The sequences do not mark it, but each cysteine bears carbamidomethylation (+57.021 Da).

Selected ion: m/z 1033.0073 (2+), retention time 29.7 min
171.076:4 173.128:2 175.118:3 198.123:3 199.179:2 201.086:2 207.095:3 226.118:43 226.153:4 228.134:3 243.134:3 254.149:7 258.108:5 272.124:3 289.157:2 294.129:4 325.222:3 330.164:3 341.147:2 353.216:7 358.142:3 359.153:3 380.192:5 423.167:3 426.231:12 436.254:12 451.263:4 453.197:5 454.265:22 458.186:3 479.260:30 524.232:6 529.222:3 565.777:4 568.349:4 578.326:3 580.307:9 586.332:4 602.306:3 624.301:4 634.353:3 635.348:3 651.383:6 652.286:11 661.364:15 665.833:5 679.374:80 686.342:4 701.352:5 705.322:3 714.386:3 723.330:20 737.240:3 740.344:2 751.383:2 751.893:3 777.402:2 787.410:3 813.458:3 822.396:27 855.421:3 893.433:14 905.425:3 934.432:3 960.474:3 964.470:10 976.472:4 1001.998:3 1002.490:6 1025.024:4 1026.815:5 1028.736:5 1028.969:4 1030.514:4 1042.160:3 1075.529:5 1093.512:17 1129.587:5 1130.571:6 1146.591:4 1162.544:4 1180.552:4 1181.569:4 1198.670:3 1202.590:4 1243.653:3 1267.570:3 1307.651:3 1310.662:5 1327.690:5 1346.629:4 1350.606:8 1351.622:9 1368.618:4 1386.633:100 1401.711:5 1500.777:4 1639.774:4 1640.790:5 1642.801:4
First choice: VTPQPGVPPEEAGAAVAAESST, good
PTMs: none
Theoretical neutral mass: 2064.0011 Da
Error: -0.5 ppm
Intensity explained: 44%
Backbone bonds with an ion: 10 of 21
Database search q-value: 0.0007
Peptide ends: one end was not made by the enzyme
Annotated peaks:
a2 173.128
y2 207.095
internal PGV 254.149
internal EAG 258.108
internal AAE 272.124
y3 294.129
internal AAES 359.153
internal PQPG 380.192
y4 423.167
b4 426.231
internal PPEE 453.197
internal PQPGV 479.260
internal PPEEA 524.232
b6 580.307
a7 651.383
b7-18 661.364
b7 679.374
y11 934.432
b12 1202.590
y15-18 1368.618
y15 1386.633
b15 1401.711
b16 1500.777
y18 1639.774
y18 M+1 1640.790

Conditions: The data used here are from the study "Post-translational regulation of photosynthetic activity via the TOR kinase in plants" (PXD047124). This sample is of Nicotiana benthamiana origin. The sample: material: leaf; treatment: vehicle (DMSO). Protein cleavage by trypsin. Note that the data were acquired on Q Exactive with HCD fragmentation.